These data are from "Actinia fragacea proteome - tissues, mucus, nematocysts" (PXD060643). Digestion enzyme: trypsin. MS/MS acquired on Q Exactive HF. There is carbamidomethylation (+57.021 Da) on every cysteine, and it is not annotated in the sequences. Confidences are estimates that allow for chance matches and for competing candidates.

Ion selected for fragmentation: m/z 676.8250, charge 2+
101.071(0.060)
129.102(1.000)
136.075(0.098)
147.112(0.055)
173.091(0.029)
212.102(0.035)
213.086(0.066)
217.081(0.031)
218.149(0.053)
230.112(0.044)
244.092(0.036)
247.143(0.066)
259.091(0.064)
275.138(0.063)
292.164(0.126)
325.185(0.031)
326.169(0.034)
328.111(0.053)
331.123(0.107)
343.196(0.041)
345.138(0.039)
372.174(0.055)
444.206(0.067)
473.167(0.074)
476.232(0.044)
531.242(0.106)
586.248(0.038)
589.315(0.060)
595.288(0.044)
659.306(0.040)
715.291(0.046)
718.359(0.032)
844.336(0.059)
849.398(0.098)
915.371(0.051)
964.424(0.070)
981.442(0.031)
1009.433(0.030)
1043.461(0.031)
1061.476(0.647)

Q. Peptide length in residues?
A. Number of residues: 11.

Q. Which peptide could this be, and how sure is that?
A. YKPDMELEEAK
ID confidence: almost certain

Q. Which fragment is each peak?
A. y1-H2O (129.102), Imm-Y (136.075), y1 (147.112), internal PD (213.086), y2 (218.149), internal EE (259.091), b2-NH3 (275.138), b2 (292.164), internal ELE (372.174), internal PDME (473.167), y4 (476.232), y9^2 (531.242), internal PDMEL (586.248), y5 (589.315), y10^2 (595.288), internal PDMELE (715.291), y6 (718.359), y7 (849.398), y8 (964.424), y9-H2O (1043.461), y9 (1061.476)

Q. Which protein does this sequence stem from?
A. Proteasome subunit beta (LOC116296187, A0A6P8I530, Actinia tenebrosa), residues 184 to 194.